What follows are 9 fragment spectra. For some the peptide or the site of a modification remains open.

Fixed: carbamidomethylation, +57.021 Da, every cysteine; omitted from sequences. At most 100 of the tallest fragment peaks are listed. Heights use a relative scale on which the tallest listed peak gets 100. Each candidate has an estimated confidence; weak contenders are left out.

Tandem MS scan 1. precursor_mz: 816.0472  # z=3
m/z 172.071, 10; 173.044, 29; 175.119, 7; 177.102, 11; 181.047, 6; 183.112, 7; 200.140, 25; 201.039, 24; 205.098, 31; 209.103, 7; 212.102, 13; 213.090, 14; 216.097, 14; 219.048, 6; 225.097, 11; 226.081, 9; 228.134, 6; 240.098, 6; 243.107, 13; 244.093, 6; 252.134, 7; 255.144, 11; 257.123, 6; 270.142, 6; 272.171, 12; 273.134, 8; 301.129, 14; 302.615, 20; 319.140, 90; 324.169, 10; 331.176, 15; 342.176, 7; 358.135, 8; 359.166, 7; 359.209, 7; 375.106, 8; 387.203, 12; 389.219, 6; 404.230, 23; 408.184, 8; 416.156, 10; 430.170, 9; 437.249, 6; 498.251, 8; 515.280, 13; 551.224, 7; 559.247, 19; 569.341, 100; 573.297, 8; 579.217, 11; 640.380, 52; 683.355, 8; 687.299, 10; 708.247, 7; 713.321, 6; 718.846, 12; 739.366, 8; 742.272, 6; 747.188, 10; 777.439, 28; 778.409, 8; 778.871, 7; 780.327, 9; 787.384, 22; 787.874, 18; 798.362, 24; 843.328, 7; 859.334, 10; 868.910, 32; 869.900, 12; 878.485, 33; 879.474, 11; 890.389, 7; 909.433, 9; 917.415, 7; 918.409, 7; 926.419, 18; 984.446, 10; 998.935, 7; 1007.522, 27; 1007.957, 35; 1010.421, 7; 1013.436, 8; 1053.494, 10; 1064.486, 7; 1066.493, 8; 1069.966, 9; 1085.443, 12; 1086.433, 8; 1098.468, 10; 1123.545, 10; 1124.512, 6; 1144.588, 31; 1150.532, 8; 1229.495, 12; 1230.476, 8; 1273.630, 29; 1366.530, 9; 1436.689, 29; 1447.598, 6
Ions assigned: int(GN) (172.071); y1 (175.119); a2 (177.102); b2 (205.098); int(HA) (209.103); y4-NH3++ (228.134); y2-NH3 (255.144); y2 (272.171); b3-H2O (301.129); b3 (319.140); y3-NH3 (342.176); y3 (359.209); y7++ (389.219); int(DYH) (416.156); int(HYE) (430.170); y5 (569.341); int(YDYH) (579.217); y6 (640.380); y12++ (718.846); y7 (777.439); y13-NH3++ (778.871); y13++ (787.384); y14++ (868.910); y8 (878.485); y15-H2O++ (917.415); y15++ (926.419); y16-H2O++ (998.935); y9 (1007.522); y16++ (1007.957); b8 (1010.421); y17++ (1064.486); y10 (1144.588); y11 (1273.630); y12 (1436.689)
Likeliest peptide: FGNIYDYHYEHETHAPLSPR (99%)
Modifications: none
Error: +2.4 ppm

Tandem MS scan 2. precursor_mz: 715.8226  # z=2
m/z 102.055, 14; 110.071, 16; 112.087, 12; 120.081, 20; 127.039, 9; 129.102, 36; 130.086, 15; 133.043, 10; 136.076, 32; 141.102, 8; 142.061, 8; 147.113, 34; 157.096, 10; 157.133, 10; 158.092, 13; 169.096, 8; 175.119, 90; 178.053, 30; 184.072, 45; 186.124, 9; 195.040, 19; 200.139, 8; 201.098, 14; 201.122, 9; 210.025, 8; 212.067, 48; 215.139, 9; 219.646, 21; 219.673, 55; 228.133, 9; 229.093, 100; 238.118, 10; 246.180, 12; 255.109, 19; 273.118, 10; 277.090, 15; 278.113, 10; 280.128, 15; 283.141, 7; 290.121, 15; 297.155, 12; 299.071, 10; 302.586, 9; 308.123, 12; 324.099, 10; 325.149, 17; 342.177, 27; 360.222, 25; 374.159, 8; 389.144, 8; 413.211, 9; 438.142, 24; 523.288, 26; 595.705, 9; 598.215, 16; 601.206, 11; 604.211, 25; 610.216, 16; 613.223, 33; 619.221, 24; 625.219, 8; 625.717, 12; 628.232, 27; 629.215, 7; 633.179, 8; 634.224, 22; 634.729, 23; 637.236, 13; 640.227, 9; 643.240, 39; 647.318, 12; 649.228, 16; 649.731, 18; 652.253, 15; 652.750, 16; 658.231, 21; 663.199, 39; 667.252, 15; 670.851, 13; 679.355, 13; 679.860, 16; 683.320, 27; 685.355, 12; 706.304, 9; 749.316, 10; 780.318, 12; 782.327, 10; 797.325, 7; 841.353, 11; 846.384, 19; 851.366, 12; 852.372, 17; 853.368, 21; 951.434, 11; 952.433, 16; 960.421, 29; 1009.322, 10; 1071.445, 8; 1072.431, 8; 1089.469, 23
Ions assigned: imm. E (102.055); y1-H2O (129.102); y1-NH3 (130.086); imm. C(cam) (133.043); imm. Y (136.076); y1 (147.113); a2 (201.098); b2-NH3 (212.067); b2 (229.093); y2 (246.180); b3-NH3 (325.149); b3 (342.177); y3 (360.222); int(NYC) (438.142); y4 (523.288); int(NYCY) (601.206); y5 (683.320); y6 (846.384); y7 (960.421); y8-H2O (1071.445); y8-NH3 (1072.431); y8 (1089.469)
Likeliest peptide: NNLENYCYNVK (99%)
Modifications: only the fixed ones
Error: +0.7 ppm

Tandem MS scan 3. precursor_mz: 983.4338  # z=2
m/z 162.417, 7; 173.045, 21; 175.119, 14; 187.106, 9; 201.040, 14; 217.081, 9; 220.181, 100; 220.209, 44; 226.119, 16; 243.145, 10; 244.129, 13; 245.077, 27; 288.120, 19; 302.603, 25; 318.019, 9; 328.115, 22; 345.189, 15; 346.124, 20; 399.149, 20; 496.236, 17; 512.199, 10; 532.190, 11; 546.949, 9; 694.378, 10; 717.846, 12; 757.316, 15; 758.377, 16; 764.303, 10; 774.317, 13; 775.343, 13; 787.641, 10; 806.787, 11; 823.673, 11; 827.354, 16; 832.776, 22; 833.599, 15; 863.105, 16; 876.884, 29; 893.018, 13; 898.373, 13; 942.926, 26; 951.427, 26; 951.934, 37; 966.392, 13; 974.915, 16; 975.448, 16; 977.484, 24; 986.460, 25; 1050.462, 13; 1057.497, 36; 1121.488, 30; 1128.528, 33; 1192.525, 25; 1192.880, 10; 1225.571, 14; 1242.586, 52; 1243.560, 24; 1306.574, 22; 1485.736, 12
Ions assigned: y1 (175.119); a2 (217.081); b2 (245.077); int(TAD) (288.120); b3-H2O (328.115); y3-CH4SO (345.189); b3 (346.124); b4-H2O (399.149); b5 (532.190); y13++ (717.846); y7-CH4SO (758.377); b7 (774.317); y14++ (775.343); b8-H2O (827.354); b9-H2O (898.373); prec-CH4SO++ (951.427); prec-CH4SO++ isotope (951.934); prec-NH3++ (974.915); y9-CH4SO (986.460); y9 (1050.462); y10-CH4SO (1057.497); y10 (1121.488); y11 (1192.525); y12-CH4SO (1242.586); y12 (1306.574)
Likeliest peptide: DETADKNAANNGEQVM[+15.9949]SR (99%)
Modifications: oxidation on M16
Error: +1.9 ppm

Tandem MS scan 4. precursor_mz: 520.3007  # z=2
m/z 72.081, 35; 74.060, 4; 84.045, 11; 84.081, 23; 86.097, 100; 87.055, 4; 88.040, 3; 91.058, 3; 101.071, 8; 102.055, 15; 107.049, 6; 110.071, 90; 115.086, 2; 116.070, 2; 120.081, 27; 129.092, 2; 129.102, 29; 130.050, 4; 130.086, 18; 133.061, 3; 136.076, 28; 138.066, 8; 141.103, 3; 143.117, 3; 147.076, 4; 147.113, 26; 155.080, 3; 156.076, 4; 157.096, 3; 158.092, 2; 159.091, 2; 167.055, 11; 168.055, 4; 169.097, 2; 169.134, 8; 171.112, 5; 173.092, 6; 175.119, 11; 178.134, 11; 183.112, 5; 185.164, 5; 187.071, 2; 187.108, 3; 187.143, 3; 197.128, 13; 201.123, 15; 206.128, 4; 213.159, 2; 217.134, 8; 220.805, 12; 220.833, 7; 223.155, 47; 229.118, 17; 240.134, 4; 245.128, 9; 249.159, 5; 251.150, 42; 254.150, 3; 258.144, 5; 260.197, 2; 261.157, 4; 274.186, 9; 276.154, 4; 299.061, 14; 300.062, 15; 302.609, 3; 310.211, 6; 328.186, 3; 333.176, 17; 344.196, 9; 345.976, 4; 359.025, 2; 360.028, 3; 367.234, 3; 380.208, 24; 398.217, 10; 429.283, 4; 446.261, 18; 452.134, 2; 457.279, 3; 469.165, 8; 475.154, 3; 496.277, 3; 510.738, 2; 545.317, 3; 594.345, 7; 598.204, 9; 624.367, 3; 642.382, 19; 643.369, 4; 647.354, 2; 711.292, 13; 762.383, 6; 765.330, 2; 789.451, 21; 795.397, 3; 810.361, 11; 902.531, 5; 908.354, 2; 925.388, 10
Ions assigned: imm. V (72.081); imm. E-H2O (84.045); imm. K-NH3 (84.081); imm. L/I (86.097); imm. E (102.055); imm. H (110.071); imm. F (120.081); y1-H2O (129.102); y1-NH3 (130.086); int(IG-CO) (143.117); y1 (147.113); int(PV-CO) (169.134); int(IG) (171.112); int(VI-CO) (185.164); int(GE) (187.071); int(PV) (197.128); int(VI) (213.159); int(FP-CO) (217.134); a2 (223.155); int(FP) (245.128); b2 (251.150); y2-H2O (258.144); int(LF) (261.157); y2 (276.154); int(PVI) (310.211); y3 (333.176); int(FPV) (344.196); int(PVIG) (367.234); b3-H2O (380.208); b3 (398.217); y4 (446.261); int(LFPV) (457.279); int(PVIGE) (496.277); b5 (594.345); y6-H2O (624.367); y6 (642.382); y7 (789.451); y8 (902.531)
Likeliest peptide: HLFPVIGEK (99%)
Modifications: none
Error: +0.6 ppm

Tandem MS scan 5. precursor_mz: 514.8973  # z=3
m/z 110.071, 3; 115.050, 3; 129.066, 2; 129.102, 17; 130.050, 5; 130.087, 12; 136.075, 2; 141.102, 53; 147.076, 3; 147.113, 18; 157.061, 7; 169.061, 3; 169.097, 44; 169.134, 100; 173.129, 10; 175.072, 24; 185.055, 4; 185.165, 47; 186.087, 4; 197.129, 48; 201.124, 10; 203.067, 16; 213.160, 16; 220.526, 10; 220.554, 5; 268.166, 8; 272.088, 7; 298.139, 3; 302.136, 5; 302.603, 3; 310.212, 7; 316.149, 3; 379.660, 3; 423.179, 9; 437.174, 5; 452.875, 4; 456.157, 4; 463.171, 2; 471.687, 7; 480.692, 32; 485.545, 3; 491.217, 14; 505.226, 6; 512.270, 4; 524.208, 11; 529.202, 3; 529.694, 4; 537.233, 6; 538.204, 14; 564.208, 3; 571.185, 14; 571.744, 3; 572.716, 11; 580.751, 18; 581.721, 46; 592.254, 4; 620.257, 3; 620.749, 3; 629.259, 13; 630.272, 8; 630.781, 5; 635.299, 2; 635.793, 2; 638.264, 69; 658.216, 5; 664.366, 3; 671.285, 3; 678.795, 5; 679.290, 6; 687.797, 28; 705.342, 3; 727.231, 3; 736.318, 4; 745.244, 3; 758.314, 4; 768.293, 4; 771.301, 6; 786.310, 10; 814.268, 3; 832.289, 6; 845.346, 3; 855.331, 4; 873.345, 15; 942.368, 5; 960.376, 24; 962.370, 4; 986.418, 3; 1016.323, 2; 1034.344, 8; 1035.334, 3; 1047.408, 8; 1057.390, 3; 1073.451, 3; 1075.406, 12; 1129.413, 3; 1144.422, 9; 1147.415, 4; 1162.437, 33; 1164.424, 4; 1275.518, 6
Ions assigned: -
Likeliest peptide: none found

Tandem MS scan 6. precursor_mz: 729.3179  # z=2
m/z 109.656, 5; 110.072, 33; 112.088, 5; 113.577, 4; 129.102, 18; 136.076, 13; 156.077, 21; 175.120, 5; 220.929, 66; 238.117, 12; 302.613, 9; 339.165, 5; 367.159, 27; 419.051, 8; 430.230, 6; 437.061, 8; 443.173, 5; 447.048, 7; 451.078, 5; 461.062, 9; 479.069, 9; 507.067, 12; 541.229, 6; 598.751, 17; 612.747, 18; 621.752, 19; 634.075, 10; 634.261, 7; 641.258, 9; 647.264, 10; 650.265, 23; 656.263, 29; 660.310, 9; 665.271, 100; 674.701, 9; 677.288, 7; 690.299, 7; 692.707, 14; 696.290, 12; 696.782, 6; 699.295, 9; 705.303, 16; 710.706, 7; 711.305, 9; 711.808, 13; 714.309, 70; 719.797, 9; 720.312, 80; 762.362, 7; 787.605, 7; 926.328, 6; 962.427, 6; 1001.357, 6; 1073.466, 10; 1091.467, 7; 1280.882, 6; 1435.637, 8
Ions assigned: -
Likeliest peptide: unidentified

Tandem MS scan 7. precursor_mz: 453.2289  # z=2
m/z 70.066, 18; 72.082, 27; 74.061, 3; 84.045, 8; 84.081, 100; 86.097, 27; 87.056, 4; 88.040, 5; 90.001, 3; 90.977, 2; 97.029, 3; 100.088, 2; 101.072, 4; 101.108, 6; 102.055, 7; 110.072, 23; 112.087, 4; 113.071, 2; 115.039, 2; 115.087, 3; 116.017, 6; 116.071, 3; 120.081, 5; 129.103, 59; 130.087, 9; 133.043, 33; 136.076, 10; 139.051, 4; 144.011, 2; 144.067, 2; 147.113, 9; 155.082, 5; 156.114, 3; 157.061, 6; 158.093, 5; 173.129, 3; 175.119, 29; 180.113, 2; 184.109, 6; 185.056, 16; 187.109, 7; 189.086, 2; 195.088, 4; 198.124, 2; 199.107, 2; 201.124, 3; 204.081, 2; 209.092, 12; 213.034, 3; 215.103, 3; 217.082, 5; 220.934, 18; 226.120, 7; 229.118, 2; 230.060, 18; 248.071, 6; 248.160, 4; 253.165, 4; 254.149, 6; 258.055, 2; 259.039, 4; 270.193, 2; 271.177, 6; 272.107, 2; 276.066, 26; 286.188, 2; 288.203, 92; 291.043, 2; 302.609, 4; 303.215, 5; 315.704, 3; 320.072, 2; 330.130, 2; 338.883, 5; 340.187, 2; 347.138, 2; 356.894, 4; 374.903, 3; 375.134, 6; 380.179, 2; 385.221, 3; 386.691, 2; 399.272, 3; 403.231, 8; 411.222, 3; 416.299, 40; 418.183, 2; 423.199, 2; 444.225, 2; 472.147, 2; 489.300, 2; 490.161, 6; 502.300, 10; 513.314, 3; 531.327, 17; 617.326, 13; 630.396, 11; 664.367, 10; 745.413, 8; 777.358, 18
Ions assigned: imm. V (72.082); imm. K-NH3 (84.081); imm. L/I (86.097); imm. D (88.040); imm. K (101.108); imm. R-NH3 (112.087); y1-H2O (129.103); y1-NH3 (130.087); a1 (133.043); y1 (147.113); a2 (248.071); b2-H2O (258.055); b2 (276.066); y2-NH3 (286.188); y2 (303.215); y5++ (315.704); int(DVD) (330.130); a3 (347.138); b3 (375.134); b6++ (380.179); int(DIR) (385.221); y3-NH3 (399.272); y3 (416.299); prec-H2O++ (444.225); b4-H2O (472.147); b4 (490.161); y4-H2O (513.314); y4 (531.327); y5 (630.396)
Likeliest peptide: CDVDIRK (90%)
Modifications: only the fixed ones
Error: -0.4 ppm

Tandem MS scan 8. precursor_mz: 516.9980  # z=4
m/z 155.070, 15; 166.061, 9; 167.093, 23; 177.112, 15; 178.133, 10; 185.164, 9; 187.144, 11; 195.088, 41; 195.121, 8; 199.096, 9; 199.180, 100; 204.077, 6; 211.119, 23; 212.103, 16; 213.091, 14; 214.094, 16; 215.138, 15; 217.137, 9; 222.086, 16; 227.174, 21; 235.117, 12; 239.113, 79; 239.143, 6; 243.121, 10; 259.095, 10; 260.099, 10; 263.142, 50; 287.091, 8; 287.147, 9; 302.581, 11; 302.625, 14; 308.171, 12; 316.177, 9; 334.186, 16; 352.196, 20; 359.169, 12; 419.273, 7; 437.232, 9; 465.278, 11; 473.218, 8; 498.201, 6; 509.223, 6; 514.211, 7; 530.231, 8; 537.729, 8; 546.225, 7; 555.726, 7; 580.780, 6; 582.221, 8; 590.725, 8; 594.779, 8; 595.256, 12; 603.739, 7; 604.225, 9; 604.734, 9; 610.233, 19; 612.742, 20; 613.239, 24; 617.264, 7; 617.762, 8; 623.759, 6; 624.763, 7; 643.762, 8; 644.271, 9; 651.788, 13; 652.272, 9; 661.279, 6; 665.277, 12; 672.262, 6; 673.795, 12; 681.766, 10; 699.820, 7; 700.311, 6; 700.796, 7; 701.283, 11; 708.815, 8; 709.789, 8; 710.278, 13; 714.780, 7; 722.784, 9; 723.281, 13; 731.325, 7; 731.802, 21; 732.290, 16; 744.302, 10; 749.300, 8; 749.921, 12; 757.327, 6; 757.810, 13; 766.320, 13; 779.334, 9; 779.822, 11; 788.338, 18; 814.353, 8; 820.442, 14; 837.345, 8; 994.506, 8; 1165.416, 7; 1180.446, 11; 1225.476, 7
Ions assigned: -
Likeliest peptide: no peptide assigned

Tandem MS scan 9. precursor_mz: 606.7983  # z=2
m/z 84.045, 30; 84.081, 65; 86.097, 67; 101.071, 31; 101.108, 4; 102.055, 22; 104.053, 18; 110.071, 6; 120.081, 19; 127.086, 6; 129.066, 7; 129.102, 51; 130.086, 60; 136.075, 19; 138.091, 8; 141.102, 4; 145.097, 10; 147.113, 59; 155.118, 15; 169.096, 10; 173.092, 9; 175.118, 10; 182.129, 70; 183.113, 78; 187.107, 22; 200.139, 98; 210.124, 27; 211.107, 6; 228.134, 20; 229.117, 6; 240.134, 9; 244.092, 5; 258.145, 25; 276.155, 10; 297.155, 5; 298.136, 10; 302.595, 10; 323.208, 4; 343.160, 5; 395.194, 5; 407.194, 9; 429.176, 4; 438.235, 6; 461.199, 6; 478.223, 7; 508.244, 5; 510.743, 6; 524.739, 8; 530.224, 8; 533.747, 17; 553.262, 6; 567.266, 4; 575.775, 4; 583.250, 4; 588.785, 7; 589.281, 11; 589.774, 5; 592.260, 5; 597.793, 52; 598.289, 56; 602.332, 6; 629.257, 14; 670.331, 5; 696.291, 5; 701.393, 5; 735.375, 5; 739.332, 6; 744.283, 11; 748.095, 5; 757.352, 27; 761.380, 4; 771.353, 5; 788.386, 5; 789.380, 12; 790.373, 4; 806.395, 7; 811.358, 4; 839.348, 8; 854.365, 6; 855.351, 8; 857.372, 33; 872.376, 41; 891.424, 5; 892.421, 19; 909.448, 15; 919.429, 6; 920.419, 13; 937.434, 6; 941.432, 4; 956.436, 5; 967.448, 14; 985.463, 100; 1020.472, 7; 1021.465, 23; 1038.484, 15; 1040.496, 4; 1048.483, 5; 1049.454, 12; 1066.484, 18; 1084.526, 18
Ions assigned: imm. E-H2O (84.045); imm. K-NH3 (84.081); a1 (101.071); imm. K (101.108); imm. E (102.055); imm. M (104.053); y1-H2O (129.102); y1-NH3 (130.086); imm. Y (136.075); y1 (147.113); b2-NH3 (240.134); y2-H2O (258.145); y2 (276.155); b6-NH3++ (395.194); y3 (407.194); b8-H2O++ (524.739); b8++ (533.747); prec-H2O++ (597.793); prec-NH3++ (598.289); b6-H2O (788.386); b6-NH3 (789.380); b6 (806.395); a7 (909.448); b7-H2O (919.429); b7-NH3 (920.419); b7 (937.434); y7 (956.436); a8 (1038.484); b8-H2O (1048.483); b8-NH3 (1049.454); b8 (1066.484); y8 (1084.526)
Likeliest peptide: QKYEKEMEK (65%); alternatively other (35%)

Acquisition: The specimen is from Plasmodium falciparum 3D7. Recorded for this sample: material: parasite lysate (asexual erythrocytic stages); genotype: PfCullin-1 GFP knock-in; treatment: GFP-Trap immunoprecipitation; time: asynchronous culture; medium: RPMI 1640-albumax with human erythrocytes; extract: GFP-Trap eluate, in-gel tryptic digest. Digestion protease: trypsin. Acquisition details: instrument Q Exactive HF, fragmentation HCD.